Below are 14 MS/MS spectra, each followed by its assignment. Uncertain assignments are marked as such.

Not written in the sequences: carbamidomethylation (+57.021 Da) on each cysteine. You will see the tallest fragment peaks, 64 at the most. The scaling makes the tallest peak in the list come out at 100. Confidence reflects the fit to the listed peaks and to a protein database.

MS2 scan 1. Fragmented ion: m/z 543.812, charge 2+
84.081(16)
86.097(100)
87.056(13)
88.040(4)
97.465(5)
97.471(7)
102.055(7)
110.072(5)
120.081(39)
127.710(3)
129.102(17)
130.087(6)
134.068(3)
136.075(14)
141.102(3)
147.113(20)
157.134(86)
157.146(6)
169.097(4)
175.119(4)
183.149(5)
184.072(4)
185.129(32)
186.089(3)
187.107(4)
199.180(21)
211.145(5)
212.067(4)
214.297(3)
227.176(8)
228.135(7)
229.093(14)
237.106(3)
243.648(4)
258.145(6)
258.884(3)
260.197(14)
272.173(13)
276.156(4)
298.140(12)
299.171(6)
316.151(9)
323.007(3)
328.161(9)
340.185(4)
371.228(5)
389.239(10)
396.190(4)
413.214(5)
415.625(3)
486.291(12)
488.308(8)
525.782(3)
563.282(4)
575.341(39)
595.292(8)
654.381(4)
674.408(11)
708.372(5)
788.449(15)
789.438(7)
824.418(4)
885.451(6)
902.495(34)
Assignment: [Acetyl]-VRDVSVELK
Confidence: near certain, 99%
Elemental formula: C47H83N13O16
Explained peaks: 84.081 (K-17 immonium) | 86.097 (L/I immonium) | 88.040 (D immonium) | 102.055 (E immonium) | 129.102 (y1-18) | 130.087 (y1-17) | 147.113 (y1) | 260.197 (y2) | 298.140 (SVE-18 internal) | 316.151 (SVE internal) | 371.228 (y3-18) | 389.239 (y3) | 396.190 (b3-17) | 413.214 (b3) | 488.308 (y4) | 575.341 (y5) | 674.408 (y6) | 789.438 (y7)

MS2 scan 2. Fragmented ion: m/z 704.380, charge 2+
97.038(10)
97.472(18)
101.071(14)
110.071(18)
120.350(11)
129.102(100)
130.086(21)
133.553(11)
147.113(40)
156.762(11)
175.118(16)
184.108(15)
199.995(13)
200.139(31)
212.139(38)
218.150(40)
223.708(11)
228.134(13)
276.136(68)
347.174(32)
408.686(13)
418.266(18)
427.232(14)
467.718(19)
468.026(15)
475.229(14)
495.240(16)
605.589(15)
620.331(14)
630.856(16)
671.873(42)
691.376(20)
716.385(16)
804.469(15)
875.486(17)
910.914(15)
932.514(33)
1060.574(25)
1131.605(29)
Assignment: M[Oxidation]KAQGAIAMASIAK via the M+1 peak
Confidence: near certain, 99%
Elemental formula: C59H107N17O18S2 | Protein match: Proteasome adapter and scaffold protein ECM29 (ECPAS, Q5VYK3)
Explained peaks: 101.071 (Q immonium) | 129.102 (y1-18) | 130.086 (y1-17) | 147.113 (y1) | 200.139 (y2-18) | 212.139 (b2-64) | 218.150 (y2) | 276.136 (b2) | 347.174 (b3) | 418.266 (y4) | 475.229 (b4) | 495.240 (b10^2) | 620.331 (y6) | 671.873 (parent-64^2) | 691.376 (y7) | 716.385 (b7) | 804.469 (y8) | 875.486 (y9) | 932.514 (y10) | 1060.574 (y11) | 1131.605 (y12)

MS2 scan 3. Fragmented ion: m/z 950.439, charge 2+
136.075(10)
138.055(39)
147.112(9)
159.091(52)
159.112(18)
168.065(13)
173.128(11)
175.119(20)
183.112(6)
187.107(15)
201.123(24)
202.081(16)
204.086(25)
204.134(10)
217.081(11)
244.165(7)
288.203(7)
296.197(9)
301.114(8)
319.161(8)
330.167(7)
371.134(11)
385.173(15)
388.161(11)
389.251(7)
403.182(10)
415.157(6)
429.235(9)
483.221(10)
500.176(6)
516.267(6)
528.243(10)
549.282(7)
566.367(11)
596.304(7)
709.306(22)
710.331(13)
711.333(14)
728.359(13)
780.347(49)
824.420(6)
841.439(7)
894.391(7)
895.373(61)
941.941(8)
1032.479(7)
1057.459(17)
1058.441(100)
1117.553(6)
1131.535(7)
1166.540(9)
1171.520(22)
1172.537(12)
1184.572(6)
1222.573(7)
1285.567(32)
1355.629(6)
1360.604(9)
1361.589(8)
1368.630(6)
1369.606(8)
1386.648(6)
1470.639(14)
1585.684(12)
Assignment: not identified

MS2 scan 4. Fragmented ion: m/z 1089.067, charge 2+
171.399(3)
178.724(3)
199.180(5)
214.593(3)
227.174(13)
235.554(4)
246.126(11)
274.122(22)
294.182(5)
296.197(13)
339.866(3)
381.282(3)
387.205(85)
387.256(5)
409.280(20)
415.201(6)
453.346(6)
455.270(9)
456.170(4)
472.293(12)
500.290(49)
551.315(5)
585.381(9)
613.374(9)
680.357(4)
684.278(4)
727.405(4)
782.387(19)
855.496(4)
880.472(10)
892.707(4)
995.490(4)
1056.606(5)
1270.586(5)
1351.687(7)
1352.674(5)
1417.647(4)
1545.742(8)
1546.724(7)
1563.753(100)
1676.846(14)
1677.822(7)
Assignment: LLCLLPDNELDSLEEKFK via the M+1 peak
Confidence: near certain, 99%
Elemental formula: C97H158N22O32S | Protein match: E3 ubiquitin-protein ligase listerin (LTN1, O94822)
Explained peaks: 199.180 (a2) | 227.174 (b2) | 246.126 (LC-28 internal) | 274.122 (LC internal) | 294.182 (y2) | 387.205 (b3) | 456.170 (PDNE internal) | 472.293 (a4) | 500.290 (b4) | 551.315 (y4) | 585.381 (a5) | 613.374 (b5) | 680.357 (y5) | 684.278 (PDNELD internal) | 782.387 (y13^2) | 880.472 (y7) | 995.490 (y8) | 1351.687 (y11) | 1352.674 (y11 iso1) | 1545.742 (y13-18) | 1546.724 (y13-17) | 1563.753 (y13) | 1676.846 (y14) | 1677.822 (y14 iso1)

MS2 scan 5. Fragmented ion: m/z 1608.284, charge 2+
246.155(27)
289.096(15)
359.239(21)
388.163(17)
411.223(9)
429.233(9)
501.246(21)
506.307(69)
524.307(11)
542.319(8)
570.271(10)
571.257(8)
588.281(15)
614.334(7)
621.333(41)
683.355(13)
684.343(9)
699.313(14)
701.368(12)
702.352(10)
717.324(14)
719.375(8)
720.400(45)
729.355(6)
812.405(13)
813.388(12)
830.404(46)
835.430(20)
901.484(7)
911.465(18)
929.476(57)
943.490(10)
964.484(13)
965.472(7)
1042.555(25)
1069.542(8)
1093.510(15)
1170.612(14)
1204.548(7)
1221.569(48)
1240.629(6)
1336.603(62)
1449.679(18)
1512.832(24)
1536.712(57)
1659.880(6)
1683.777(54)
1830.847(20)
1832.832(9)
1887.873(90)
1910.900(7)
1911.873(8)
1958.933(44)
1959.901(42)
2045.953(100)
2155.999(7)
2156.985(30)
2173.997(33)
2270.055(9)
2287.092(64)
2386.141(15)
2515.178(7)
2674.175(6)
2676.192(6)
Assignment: LVESLCQVLQSAGFFSIDQEEDVDFLAR
Confidence: near certain, 99%
Elemental formula: C142H219N35O48S | Protein match: Exportin-T (XPOT, O43592)
Explained peaks: 246.155 (y2) | 289.096 (CQ internal) | 359.239 (y3) | 388.163 (CQV internal) | 411.223 (b4-18) | 429.233 (b4) | 501.246 (LCQV internal) | 506.307 (y4) | 524.307 (b5-18) | 542.319 (b5) | 621.333 (y5) | 684.343 (b6-18) | 702.352 (b6) | 720.400 (y6) | 813.388 (b7-17) | 830.404 (b7) | 835.430 (y7) | 901.484 (a8) | 911.465 (b8-18) | 929.476 (b8) | 1042.555 (b9) | 1093.510 (y9) | 1170.612 (b10) | 1204.548 (y10-17) | 1221.569 (y10) | 1240.629 (b11-17) | 1336.603 (y11) | 1449.679 (y12) | 1536.712 (y13) | 1683.777 (y14) | 1830.847 (y15) | 1887.873 (y16) | 2045.953 (y18) | 2155.999 (y19-18) | 2156.985 (y19-17) | 2173.997 (y19) | 2270.055 (y20-17) | 2287.092 (y20) | 2386.141 (y21)

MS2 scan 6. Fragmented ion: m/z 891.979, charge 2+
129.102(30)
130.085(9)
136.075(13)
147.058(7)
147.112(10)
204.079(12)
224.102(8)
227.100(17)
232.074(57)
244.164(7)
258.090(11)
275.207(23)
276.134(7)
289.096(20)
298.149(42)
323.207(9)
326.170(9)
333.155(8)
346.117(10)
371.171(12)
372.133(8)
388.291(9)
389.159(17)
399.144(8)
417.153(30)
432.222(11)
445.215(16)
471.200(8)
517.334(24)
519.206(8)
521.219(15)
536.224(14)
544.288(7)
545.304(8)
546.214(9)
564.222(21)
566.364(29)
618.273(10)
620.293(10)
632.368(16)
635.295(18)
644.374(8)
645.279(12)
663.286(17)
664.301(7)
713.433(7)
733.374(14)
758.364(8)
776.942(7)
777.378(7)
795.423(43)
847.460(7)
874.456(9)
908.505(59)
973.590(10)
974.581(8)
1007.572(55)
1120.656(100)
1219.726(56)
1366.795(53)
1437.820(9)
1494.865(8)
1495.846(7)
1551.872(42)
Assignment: [Acetyl]-GMGGAFVLVLYDELKK via the M+1 peak
Confidence: toss-up, 50%
Lower-ranked matches: [Acetyl]-GMGGAFVLVLYDEIKK via the M+1 peak [toss-up, 50%]
Explained peaks, assuming the first: 129.102 (y1-18) | 130.085 (y1-17) | 136.075 (Y immonium) | 147.112 (y1) | 275.207 (y2) | 276.134 (GAF internal) | 333.155 (GGAF internal) | 388.291 (y3) | 517.334 (y4) | 521.219 (LYDE internal) | 795.423 (y6) | 908.505 (y7) | 1007.572 (y8) | 1120.656 (y9) | 1219.726 (y10) | 1366.795 (y11) | 1437.820 (y12) | 1494.865 (y13) | 1495.846 (y13 iso1) | 1551.872 (y14)

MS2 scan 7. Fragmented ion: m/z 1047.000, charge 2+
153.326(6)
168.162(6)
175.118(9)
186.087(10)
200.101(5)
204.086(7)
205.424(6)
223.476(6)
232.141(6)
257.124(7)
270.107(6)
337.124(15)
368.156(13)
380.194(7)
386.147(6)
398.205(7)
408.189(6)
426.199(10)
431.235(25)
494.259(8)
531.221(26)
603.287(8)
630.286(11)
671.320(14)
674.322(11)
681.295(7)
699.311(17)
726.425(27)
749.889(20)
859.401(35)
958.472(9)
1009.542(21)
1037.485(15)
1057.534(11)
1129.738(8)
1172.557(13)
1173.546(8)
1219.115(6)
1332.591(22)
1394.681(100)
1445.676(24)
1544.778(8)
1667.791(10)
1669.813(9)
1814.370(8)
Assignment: QAGQYVLCDVVGQAGDAGQR via the M+1 peak
Confidence: near certain, 99%
Elemental formula: C86H138N28O31S | Protein match: Ras-associating and dilute domain-containing protein (RADIL, Q96JH8)
Explained peaks: 175.118 (y1) | 186.087 (GQ internal) | 200.101 (b2) | 257.124 (b3) | 368.156 (b4-17) | 431.235 (y4) | 531.221 (b5-17) | 603.287 (y6) | 630.286 (b6-17) | 674.322 (y7) | 859.401 (y9) | 958.472 (y10) | 1037.485 (parent-18^2) | 1057.534 (y11) | 1172.557 (y12) | 1173.546 (y12 iso1) | 1332.591 (y13) | 1445.676 (y14)

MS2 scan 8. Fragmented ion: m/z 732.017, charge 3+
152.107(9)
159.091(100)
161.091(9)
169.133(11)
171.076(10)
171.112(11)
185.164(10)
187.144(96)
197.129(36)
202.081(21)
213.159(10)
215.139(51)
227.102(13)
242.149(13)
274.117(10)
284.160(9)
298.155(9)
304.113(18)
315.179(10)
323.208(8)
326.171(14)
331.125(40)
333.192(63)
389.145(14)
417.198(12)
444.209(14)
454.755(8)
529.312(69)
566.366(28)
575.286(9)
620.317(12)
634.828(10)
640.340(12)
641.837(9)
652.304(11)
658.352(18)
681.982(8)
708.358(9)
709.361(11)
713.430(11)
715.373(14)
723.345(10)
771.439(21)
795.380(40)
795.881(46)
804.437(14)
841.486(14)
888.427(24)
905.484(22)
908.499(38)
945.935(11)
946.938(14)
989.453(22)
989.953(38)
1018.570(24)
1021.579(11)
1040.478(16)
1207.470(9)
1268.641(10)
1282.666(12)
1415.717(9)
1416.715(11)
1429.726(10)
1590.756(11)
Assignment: no reliable match

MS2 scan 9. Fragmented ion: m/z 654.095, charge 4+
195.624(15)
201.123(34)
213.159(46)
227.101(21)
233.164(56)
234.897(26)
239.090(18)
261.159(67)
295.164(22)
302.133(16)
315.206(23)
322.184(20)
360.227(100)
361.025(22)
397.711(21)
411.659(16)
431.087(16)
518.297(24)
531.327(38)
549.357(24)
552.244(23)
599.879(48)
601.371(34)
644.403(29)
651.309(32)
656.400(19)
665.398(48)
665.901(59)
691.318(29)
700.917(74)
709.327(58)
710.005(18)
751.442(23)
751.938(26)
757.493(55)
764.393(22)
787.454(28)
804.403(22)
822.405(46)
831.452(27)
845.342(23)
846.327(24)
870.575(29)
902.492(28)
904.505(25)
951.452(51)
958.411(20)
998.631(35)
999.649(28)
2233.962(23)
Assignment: ALHQGDSLECTAMTVQILLKLDR via the M+1 peak
Confidence: near certain, 99%
Elemental formula: C111H190N32O36S2 | Protein match: Coatomer subunit epsilon (COPE, O14579)
Explained peaks: 201.123 (SL internal) | 322.184 (b3) | 531.327 (y4) | 549.357 (y9^2) | 599.879 (y10^2) | 644.403 (y5) | 656.400 (y11-18^2) | 665.398 (y11^2) | 665.901 (y11^2 iso1) | 691.318 (b7-18) | 700.917 (y12^2) | 709.327 (b7) | 751.442 (y13^2) | 751.938 (y13^2 iso1) | 757.493 (y6) | 764.393 (y20^3) | 804.403 (b8-18) | 822.405 (b8) | 831.452 (y14^2) | 870.575 (y7) | 951.452 (b9) | 998.631 (y8) | 999.649 (y8 iso1)

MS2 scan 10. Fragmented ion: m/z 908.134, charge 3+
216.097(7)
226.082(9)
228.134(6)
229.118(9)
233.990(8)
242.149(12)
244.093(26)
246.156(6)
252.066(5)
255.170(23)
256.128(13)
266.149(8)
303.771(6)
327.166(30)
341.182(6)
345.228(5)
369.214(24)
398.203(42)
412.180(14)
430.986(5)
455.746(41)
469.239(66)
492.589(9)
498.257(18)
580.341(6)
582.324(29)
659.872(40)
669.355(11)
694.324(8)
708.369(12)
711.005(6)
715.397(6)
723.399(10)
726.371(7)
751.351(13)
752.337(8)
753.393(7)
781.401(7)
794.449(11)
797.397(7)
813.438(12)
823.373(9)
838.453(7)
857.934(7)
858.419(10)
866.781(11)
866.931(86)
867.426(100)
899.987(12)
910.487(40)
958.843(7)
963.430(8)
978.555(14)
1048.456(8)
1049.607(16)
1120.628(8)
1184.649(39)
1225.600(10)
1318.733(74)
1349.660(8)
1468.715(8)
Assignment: none found

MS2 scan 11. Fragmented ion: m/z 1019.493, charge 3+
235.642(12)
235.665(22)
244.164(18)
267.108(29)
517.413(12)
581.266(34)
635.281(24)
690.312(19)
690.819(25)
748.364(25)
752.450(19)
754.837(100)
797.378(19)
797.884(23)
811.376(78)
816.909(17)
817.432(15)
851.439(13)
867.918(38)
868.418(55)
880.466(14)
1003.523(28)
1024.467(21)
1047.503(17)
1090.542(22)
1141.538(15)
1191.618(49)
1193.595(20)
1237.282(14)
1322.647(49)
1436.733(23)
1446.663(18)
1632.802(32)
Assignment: no peptide assigned

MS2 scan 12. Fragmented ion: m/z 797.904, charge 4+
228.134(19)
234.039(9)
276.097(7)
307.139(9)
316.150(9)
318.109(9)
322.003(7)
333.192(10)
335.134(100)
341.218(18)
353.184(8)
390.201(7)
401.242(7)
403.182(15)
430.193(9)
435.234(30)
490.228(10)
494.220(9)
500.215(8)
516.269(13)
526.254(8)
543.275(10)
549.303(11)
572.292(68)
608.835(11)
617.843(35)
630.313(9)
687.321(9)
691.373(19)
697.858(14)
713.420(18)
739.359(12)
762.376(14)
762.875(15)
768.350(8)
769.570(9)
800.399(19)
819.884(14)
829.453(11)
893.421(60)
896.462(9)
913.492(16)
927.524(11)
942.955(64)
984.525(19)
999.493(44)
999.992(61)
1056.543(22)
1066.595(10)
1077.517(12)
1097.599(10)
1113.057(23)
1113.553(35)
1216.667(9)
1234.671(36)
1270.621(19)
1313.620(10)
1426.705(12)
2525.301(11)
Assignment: NGYLSLSDINLLVFDECHLAILDHPYR via the M+1 peak
Confidence: near certain, 99%
Elemental formula: C144H219N37O43S | Protein match: Endoribonuclease Dicer (DICER1, Q9UPY3)
Explained peaks: 228.134 (IN internal) | 307.139 (a3) | 316.150 (LSD internal) | 318.109 (b3-17) | 335.134 (b3) | 341.218 (INL internal) | 401.242 (LSLS internal) | 403.182 (SLSD internal) | 430.193 (SDIN internal) | 435.234 (y3) | 549.303 (y9^2) | 572.292 (y4) | 608.835 (y10-18^2) | 617.843 (y10^2) | 630.313 (b6-18) | 687.321 (y5) | 697.858 (y11^2) | 762.376 (y12^2) | 762.875 (y12^2 iso1) | 800.399 (y6) | 819.884 (y13^2) | 893.421 (y14^2) | 896.462 (y7-17) | 913.492 (y7) | 942.955 (y15^2) | 984.525 (y8) | 999.493 (y16^2) | 999.992 (y16^2 iso1) | 1077.517 (b10) | 1097.599 (y9) | 1113.057 (y18^2) | 1113.553 (y18^2 iso1) | 1216.667 (y10-18) | 1234.671 (y10) | 1270.621 (y21^2)

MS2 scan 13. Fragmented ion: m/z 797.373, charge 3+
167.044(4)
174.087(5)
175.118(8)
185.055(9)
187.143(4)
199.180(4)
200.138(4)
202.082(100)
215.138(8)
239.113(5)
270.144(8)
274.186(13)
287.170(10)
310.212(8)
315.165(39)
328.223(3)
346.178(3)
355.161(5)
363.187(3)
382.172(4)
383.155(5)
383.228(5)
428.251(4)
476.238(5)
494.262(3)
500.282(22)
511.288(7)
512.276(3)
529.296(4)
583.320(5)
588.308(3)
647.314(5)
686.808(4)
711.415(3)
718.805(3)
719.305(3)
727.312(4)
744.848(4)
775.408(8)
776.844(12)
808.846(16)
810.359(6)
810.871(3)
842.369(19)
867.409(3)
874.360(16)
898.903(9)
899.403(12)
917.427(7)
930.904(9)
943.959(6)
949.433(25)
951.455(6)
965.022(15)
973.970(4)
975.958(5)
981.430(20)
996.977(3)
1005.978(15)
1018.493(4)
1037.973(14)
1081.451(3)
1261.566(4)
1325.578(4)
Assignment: SNILTLMYQCM[Oxidation]QDKM[Oxidation]PEVR via the M+1 peak
Confidence: near certain, 99%
Elemental formula: C99H165N27O33S4 | Protein match: Transportin-1 (TNPO1, Q92973)
Explained peaks: 174.087 (a2) | 175.118 (y1) | 185.055 (b2-17) | 187.143 (LT-28 internal) | 202.082 (b2) | 215.138 (LT internal) | 274.186 (y2) | 287.170 (a3) | 310.212 (ILT-18 internal) | 315.165 (b3) | 328.223 (ILT internal) | 346.178 (TLM internal) | 428.251 (b4) | 500.282 (y4) | 511.288 (b5-18) | 512.276 (b5-17) | 529.296 (b5) | 583.320 (y5-64) | 647.314 (y5) | 711.415 (y6-64) | 718.805 (y11-17^2) | 719.305 (y11-17^2 iso1) | 727.312 (y11^2) | 775.408 (y6) | 776.844 (y12-64^2) | 808.846 (y12^2) | 842.369 (y13-64^2) | 874.360 (y13^2) | 898.903 (y14-64^2) | 899.403 (y14-64^2 iso1) | 930.904 (y14^2) | 949.433 (y15-64^2) | 981.430 (y15^2) | 1005.978 (y16-64^2) | 1018.493 (y8) | 1037.973 (y16^2) | 1261.566 (y10-64)

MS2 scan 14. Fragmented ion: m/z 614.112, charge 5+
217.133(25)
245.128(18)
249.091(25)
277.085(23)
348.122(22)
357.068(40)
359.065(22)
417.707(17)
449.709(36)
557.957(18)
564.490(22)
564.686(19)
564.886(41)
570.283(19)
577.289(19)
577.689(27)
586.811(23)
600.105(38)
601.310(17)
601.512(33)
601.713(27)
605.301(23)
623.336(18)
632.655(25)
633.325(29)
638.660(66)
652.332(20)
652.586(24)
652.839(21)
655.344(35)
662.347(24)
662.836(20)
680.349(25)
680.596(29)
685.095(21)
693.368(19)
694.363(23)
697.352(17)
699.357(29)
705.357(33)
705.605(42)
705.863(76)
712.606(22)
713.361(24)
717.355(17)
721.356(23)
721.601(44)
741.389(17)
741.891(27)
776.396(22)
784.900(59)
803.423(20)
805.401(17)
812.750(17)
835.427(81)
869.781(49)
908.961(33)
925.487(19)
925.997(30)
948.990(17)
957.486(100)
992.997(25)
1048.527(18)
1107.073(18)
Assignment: unassigned

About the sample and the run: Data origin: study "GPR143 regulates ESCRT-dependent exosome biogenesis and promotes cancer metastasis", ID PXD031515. The origin of the sample is Homo sapiens. Source instrument: Q Exactive.